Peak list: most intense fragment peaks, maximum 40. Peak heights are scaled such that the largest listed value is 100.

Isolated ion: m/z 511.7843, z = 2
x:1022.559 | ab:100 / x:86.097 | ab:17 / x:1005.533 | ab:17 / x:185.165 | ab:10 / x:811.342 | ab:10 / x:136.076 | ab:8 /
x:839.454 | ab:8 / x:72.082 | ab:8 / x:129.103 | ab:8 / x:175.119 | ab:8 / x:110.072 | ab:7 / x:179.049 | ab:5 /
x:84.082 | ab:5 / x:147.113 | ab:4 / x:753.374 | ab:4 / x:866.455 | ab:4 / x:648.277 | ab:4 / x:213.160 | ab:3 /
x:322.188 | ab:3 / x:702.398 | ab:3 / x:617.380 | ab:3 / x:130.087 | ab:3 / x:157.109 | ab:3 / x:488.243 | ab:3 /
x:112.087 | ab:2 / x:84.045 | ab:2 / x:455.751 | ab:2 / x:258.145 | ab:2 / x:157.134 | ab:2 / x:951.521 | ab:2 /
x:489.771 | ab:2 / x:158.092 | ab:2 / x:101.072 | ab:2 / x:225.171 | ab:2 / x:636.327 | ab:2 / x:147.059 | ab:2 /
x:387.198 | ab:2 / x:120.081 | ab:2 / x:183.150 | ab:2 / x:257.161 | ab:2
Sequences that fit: {"RITFVC[Propionamide]GR": "75%"}
Peaks accounted for:
175.119 → y1
753.374 → y6
866.455 → y7
617.380 → b5
157.109 → y1-H2O
158.092 → y1-NH3
1022.559 → parent
72.082 → immonium V
86.097 → immonium L/I
112.087 → immonium R-NH3
120.081 → immonium F

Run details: Species sampled: Sordaria macrospora. Sample conditions: material: mycelium; medium: Sordaria Westergaard's medium with 50 nM biotin and 40 mg/L arginine; time: 4 days growth; treatment: biotin boost 10 µM, 30 min; extract: biotin affinity purification (Strep-Tactin). Protease: trypsin. Recorded on Q Exactive HF. Fragments with a clear isotope pattern were recalculated as singly charged ions.